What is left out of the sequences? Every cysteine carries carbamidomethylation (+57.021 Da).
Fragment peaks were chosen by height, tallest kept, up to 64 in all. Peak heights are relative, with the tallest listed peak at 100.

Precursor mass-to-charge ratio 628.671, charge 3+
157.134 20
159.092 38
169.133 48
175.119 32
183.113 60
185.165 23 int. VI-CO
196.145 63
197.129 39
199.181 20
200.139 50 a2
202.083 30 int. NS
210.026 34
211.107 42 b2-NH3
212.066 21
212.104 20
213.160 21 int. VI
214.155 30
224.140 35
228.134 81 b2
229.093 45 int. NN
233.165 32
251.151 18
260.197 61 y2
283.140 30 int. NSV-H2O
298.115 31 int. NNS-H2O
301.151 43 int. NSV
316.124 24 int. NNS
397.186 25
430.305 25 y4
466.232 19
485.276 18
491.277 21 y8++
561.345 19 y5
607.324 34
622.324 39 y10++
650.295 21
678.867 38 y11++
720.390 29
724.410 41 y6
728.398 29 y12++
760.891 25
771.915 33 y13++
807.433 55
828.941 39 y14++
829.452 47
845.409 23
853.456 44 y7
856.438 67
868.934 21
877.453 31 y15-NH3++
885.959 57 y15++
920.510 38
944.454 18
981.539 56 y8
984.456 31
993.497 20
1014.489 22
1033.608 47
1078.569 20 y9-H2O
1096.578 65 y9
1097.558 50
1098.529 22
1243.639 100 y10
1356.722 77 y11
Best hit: INNSVIFDKEYMGLIK - secure
Modifications: none; Molecular formula: C86H138N20O25S; Backbone bonds with an ion: 13 of 15; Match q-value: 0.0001

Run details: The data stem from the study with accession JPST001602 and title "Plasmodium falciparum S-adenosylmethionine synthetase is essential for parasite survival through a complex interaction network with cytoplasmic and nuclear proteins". Sample details: organism: Plasmodium falciparum; strain: NF54; extract: streptavidin pull-down of biotinylated proteins; method: nanoLC-MS/MS Orbitrap Exploris 480 DDA positive mode. The digest was prepared with trypsin. The fragmentation method was HCD.